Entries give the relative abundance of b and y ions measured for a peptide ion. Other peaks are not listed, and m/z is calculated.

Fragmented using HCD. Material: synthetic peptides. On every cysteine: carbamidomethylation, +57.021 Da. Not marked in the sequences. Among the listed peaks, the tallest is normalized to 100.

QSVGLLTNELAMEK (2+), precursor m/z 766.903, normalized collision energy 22
147.113 14 y1+
216.098 28 b2+
276.155 14 y2+
315.166 21 b3+
372.188 4 b4+
407.196 27 y3+
478.233 24 y4+
485.272 12 b5+
591.317 11 y5+
598.356 12 b6+
609.824 4 y11++
659.358 17 y12++
699.404 3 b7+
702.874 7 y13++
720.360 8 y6+
834.403 29 y7+
935.450 99 y8+
1048.534 100 y9+
1055.573 3 b10+
1126.610 3 b11+
1161.618 12 y10+
1218.640 55 y11+
1317.708 18 y12+
1404.740 4 y13+

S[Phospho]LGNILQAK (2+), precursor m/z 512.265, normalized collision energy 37
147.113 30 y1+
218.150 52 y2+
281.090 8 b2+
338.111 3 b3+
346.208 53 y3+
452.154 1 b4+
459.293 90 y4+
565.238 1 b5+
572.377 33 y5+
686.420 75 y6+
743.441 100 y7+
856.525 9 y8+

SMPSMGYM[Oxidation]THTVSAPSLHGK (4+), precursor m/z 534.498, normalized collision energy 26
147.113 2 y1+
204.134 5 y2+
219.080 17 b2+
319.685 25 y6++
341.193 6 y3+
355.203 2 y7++
541.309 7 y5+
578.276 7 y16+++
638.362 21 y6+
639.638 100 y18+++
691.348 6 y13++
709.399 2 y7+
796.431 11 y8+
801.391 27 y15++
866.911 15 y16++
895.500 2 y9+
910.427 20 y17++
996.547 4 y10+

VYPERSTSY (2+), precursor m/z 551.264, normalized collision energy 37
182.081 14 y1+
263.139 4 b2+
269.113 5 y2+
420.198 16 y7++
613.294 11 y5+
742.337 16 y6+
839.389 100 y7+
1002.453 3 y8+

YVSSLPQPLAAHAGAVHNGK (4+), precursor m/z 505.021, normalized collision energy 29
147.113 2 y1+
263.139 11 b2+
318.177 3 y3+
414.895 11 y13+++
437.203 3 b4+
445.733 3 y9++
455.236 3 y4+
481.252 4 y10++
489.932 21 y15+++
516.770 10 y11++
527.627 3 y16+++
550.287 12 b5+
554.305 1 y5+
573.312 8 y12++
621.839 100 y13++
682.363 7 y7+
734.394 23 y15++
753.400 8 y8+
790.936 1 y16++
890.459 6 y9+
961.496 1 y10+
1032.533 1 y11+
1242.670 4 y13+

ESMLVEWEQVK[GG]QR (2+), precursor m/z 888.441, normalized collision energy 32
175.119 11 y1+
217.082 13 b2+
303.178 12 y2+
348.122 49 b3+
461.206 20 b4+
545.315 30 y3+
560.275 6 b5+
644.384 18 y4+
689.317 3 b6+
772.442 34 y5+
875.397 2 b7+
901.485 51 y6+
1004.439 2 b8+
1087.564 74 y7+
1216.607 100 y8+
1315.675 49 y9+
1428.759 8 y10+
1559.800 1 y11+

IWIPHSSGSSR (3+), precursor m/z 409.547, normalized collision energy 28
175.119 3 y1+
300.171 17 b2+
359.167 41 y7++
406.204 4 y4+
407.694 100 y8++
464.236 21 y9++
493.237 9 y5+
557.275 9 y10++
580.269 28 y6+
717.327 10 y7+
814.380 39 y8+

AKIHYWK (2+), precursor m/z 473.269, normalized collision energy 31
147.113 46 y1+
200.139 64 b2+
313.223 23 b3+
317.161 12 y4++
333.192 47 y2+
373.703 14 y5++
400.216 4 b6++
437.750 40 y6++
450.282 19 b4+
496.255 72 y3+
613.346 15 b5+
633.314 76 y4+
746.398 100 y5+
799.425 12 b6+
874.493 5 y6+

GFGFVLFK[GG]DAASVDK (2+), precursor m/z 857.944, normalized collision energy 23
147.113 10 y1+
262.119 6 b3+
262.140 21 y2+
361.208 9 y3+
409.187 28 b4+
448.240 39 y4+
508.255 46 b5+
519.277 18 y5+
590.314 16 y6+
604.320 9 y10++
621.340 39 b6+
653.854 20 y11++
705.341 34 y7+
727.377 20 b13++
755.899 51 y13++
768.408 18 b7+
784.891 5 b14++
829.433 21 y14++
947.479 54 y8+
1010.546 25 b8+
1094.548 85 y9+
1125.573 11 b9+
1196.610 13 b10+
1207.632 100 y10+
1267.647 30 b11+
1306.700 37 y11+
1354.679 6 b12+
1453.747 15 b13+
1568.774 11 b14+